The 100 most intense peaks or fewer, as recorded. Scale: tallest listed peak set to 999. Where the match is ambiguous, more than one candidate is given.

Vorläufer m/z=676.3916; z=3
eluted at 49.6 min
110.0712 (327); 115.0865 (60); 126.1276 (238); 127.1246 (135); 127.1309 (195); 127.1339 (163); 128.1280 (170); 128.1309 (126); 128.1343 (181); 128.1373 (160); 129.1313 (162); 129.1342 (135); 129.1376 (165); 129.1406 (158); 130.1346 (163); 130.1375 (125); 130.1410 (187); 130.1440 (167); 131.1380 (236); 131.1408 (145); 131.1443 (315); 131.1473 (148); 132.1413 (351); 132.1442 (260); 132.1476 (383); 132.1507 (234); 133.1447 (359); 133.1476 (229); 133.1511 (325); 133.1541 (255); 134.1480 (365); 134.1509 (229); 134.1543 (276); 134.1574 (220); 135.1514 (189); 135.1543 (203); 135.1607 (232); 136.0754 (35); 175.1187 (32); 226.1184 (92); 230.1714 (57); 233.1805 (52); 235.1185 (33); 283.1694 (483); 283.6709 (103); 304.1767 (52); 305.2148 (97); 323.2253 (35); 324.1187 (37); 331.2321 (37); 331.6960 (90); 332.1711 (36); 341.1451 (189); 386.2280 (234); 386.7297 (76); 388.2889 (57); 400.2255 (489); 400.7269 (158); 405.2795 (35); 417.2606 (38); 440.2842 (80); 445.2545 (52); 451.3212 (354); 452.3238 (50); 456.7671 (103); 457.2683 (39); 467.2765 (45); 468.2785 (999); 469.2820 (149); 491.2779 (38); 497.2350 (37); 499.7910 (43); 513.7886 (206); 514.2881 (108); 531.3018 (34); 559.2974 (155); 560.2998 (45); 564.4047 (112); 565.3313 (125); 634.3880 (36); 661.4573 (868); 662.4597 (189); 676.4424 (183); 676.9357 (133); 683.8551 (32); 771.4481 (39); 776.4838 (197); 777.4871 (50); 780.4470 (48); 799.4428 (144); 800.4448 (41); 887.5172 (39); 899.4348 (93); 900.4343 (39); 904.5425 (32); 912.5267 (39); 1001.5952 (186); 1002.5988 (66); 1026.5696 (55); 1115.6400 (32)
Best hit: [TMTpro]-YPPHLNPQDPLK[TMTpro] - confident, 99%
PTMs: a TMTpro tag on the N-terminus and a TMTpro tag on K12
Molecular formula: C82[13C]14H149N19[15N]4O24
Error: +1.6 ppm
Explained intensity: 87%
Bond coverage: 10 of 11
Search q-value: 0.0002
Protein's organism: Homo sapiens
Measured neutral mass: 2026.153 Da
Assignments:
  451.3212 y1
  564.4047 y2
  661.4573 y3
  331.2321 y3^2
  776.4838 y4
  904.5425 y5
  1001.5952 y6
  1115.6400 y7
  780.4470 y11^2
  468.2785 b1
  565.3313 b2
  799.4428 b4
  400.2255 b4^2
  912.5267 b5
  456.7671 b5^2
  1026.5696 b6
  513.7886 b6^2
  683.8551 b9^2
  887.5172 y5-NH3
  771.4481 y11-H2O^2
  440.2842 a1
  634.3880 a3
  226.1184 int. PQ
  235.1185 int. PH
  332.1711 int. PPH
  341.1451 int. PQD
  445.2545 int. PPHL
  559.2974 int. PPHLN
  110.0712 imm. H
  136.0754 imm. Y
  305.2148 intact tag
  126.1276 reporter ion
  127.1246 reporter ion
  127.1309 reporter ion
  127.1339 reporter ion
  128.1280 reporter ion
  128.1309 reporter ion
  128.1343 reporter ion
  128.1373 reporter ion
  129.1313 reporter ion
  129.1342 reporter ion
  129.1376 reporter ion
  129.1406 reporter ion
  130.1346 reporter ion
  130.1375 reporter ion
  130.1410 reporter ion
  130.1440 reporter ion
  131.1380 reporter ion
  131.1408 reporter ion
  131.1443 reporter ion
  131.1473 reporter ion
  132.1413 reporter ion
  132.1442 reporter ion
  132.1476 reporter ion
  132.1507 reporter ion
  133.1447 reporter ion
  133.1476 reporter ion
  133.1511 reporter ion
  133.1541 reporter ion
  134.1480 reporter ion
  134.1509 reporter ion
  134.1543 reporter ion
  134.1574 reporter ion
  135.1514 reporter ion
  135.1543 reporter ion
  135.1607 reporter ion
  400.7269 b4^2 isotope
  452.3238 y1 isotope
  457.2683 b5^2 isotope
  469.2820 b1 isotope
  514.2881 b6^2 isotope
  560.2998 int. PPHLN isotope
  662.4597 y3 isotope
  777.4871 y4 isotope
  800.4448 b4 isotope
  1002.5988 y6 isotope

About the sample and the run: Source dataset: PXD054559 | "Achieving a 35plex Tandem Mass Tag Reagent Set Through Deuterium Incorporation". The biological source of the sample is Homo sapiens. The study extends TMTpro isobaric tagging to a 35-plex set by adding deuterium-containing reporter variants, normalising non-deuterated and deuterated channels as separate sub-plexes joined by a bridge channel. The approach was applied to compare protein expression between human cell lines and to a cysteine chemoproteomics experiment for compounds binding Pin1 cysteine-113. The proteins underwent trypsin digestion. Fragmentation was done with HCD.